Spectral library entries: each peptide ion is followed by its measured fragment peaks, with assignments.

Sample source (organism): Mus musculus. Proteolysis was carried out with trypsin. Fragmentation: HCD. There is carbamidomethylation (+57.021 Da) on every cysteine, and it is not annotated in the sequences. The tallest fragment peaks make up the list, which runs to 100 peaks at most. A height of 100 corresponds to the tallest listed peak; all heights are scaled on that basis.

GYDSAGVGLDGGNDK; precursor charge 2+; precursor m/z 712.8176
102.0553|4
110.0716|41
120.0810|10
129.1025|47 <y1-H2O>
130.0864|24 <y1-NH3>
131.0815|5 <int(SA-CO)>
134.9055|4
134.9138|7
134.9182|4
136.0757|97 <Y immonium>
143.1182|5 <int(GL-CO)>
147.1128|37 <y1>
156.5920|4
159.0765|6 <int(SA)>
169.0974|7
171.1126|5 <int(GL)>
181.0610|16
185.0554|7 <int(DS-H2O)>
187.1440|6
193.0972|100 <a2>
196.8568|5
203.0665|8 <int(DS)>
204.1348|4
215.1391|7
216.0980|6 <int(SAG)>
219.1130|9
221.0922|37 <b2>
221.1019|5
226.1181|5
256.0930|6
262.1397|16 <y2>
264.1342|5
279.0973|8 <int(YD)>
285.1346|5
287.0992|4 <int(GND)>
289.3978|5
294.1813|6
315.1660|6 <int(SAGV)>
331.1252|8 <int(DSAG)>
331.1957|5
336.1187|9 <b3>
359.1558|6 <y3-NH3>
362.7744|4
370.1344|5
376.1814|7 <y3>
433.2053|7 <y4>
439.2709|6
459.1493|7
480.8004|5
490.2244|55 <y5>
605.2504|31 <y6>
623.3731|5
636.5006|5
718.3347|8 <y7>
728.3160|5
745.8705|9
764.3360|5
775.3567|75 <y8>
874.4233|6 <y9>
931.4505|36 <y10>
1002.4788|9 <y11>
1089.5101|6 <y12>
1170.1071|5
Assignment confidence: 99%

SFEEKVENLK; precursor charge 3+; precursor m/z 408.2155
101.0714|1
101.1078|1 <K immonium>
102.0554|10 <E immonium>
103.0548|2
110.0716|2
120.0810|62 <F immonium>
129.0661|2
129.1024|70 <y1-H2O>
130.0501|2
130.0653|4
130.0864|21 <y1-NH3>
132.0810|1
136.0759|1
144.0808|9
147.1128|26 <y1>
149.0234|2
159.0918|5
160.0758|2
162.0914|16
167.0817|2
170.0602|2
183.1134|1
183.1492|2
186.0916|2
189.1024|3
195.0766|3
195.1129|2
197.1653|1
200.1394|4 <int(NL-CO)>
201.0871|2
201.1232|1 <int(VE-CO)>
207.1129|100 <a2>
213.0871|3
216.1343|2
222.1241|1
226.0823|2 <int(EN-H2O)>
226.1191|1
228.1344|2 <int(NL)>
229.1183|3 <int(VE)>
231.0977|6 <int(EE-CO)>
235.1077|5 <b2>
240.1343|9 <int(EK-H2O)>
241.0817|4 <int(EE-H2O)>
242.1863|2 <y2-H2O>
244.0929|4 <int(EN)>
249.0985|2
249.1234|9 <int(FE-CO)>
258.1444|1 <int(EK)>
259.0925|2 <int(EE)>
260.1969|9 <y2>
262.1397|5
267.1086|4
277.1183|4 <int(FE)>
285.0870|2
314.1712|2
320.1357|3
321.1919|1
338.1458|6
339.2027|2
343.1612|6 <int(VEN)>
351.1667|2
357.1787|2 <int(ENL)>
357.2131|7 <y3-NH3>
365.7263|4 <y6++>
369.1765|2
374.2397|8 <y3>
421.2424|5 <y7-H2O++>
428.2510|1
440.2502|3
448.2191|2
450.2348|5
451.2321|3
454.2293|2
456.2444|1 <int(VENL)>
468.2455|9
476.7583|1
480.2083|1
485.2721|6 <y4-H2O>
485.7638|12 <y8-H2O++>
503.2824|12 <y4>
522.2653|1
559.2509|1
567.3127|1
568.3038|1 <y9++>
573.3611|1
579.2753|1
584.3406|2 <y5-H2O>
597.2875|3
602.3508|17 <y5>
694.3040|1
711.3306|3
712.3246|1
730.4459|7 <y6>
824.4135|1
859.4882|3 <y7>
Assignment confidence: 99%

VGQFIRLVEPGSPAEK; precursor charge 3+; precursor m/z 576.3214
101.0714|47 <Q immonium>
102.0556|10 <E immonium>
117.0922|8
120.0812|9 <F immonium>
129.1023|60 <a2>
130.0864|48 <y1-NH3>
135.0590|14
135.0636|10
147.1128|54 <y1>
155.0819|12 <int(PG)>
157.0973|41 <b2>
169.0972|30 <int(PA)>
173.1286|9
174.1244|10
186.0873|18 <int(GQ)>
224.1030|11 <int(PGS-H2O)>
240.1344|15
242.1142|15 <int(PGS)>
258.1449|41 <y2-H2O>
273.2566|9
276.0039|10
276.1559|30 <y2>
285.1554|17 <b3>
289.5755|8
298.1394|55 <int(PAE)>
343.1787|19 <y7++>
389.3478|9
396.7285|10
444.2444|100 <y4>
468.3424|9
471.1216|9
487.8631|11
519.1675|8
531.2791|11 <y5>
588.2986|16 <y6>
611.3882|10
667.3410|13 <y7-H2O>
685.3519|94 <y7>
693.7071|10
701.4105|17 <b6>
717.3239|9
721.9023|12 <y13++>
758.4564|12
786.5010|18
796.3827|11 <y8-H2O>
814.9484|12
852.4918|10
943.5349|47
1184.6412|15
1217.4470|10
1323.4730|10
1424.6060|12
1467.3046|12
1542.5125|12
Assignment confidence: 99%

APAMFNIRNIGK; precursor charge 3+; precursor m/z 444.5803
104.0534|20 <M immonium>
114.5795|3
117.0900|3
118.7685|2
120.0811|45 <F immonium>
127.0869|61
129.1024|38 <y1-H2O>
130.0864|28 <y1-NH3>
130.5694|2
135.0628|10
137.6636|3
141.1024|100 <a2>
147.1129|24 <y1>
167.0555|14
169.0973|78 <b2>
175.0903|34 <int(AM-CO)>
186.1237|5 <y2-H2O>
187.1078|4 <y2-NH3>
196.8676|4
200.1394|3
203.0763|4
203.0848|24 <int(AM)>
204.1345|28 <y2>
206.1000|6
234.1245|3 <int(FN-CO)>
251.1210|20 <int(MF-CO)>
262.1190|5 <int(FN)>
263.4204|3
277.5637|3
279.1167|4 <int(MF)>
300.1378|11 <int(PAM)>
350.1534|3 <int(AMF)>
359.0284|31
431.2610|4 <y4>
435.3790|3
459.2664|4
472.7422|4
481.2827|22 <y8++>
546.8035|15 <y9++>
582.3229|12 <y10++>
587.3603|6 <y5>
626.6103|3
635.7363|4
686.3918|4
700.4435|13 <y6>
743.7452|3
776.3831|4
797.4648|5 <y7-NH3>
814.4879|30 <y7>
816.8626|3
833.4606|15
847.4236|5
889.4648|4
917.8985|3
927.3077|3
932.5125|7
960.5068|4
961.5610|43 <y8>
964.4998|4
1092.5957|10 <y9>
1143.9366|3
1166.0120|4
Assignment confidence: 99%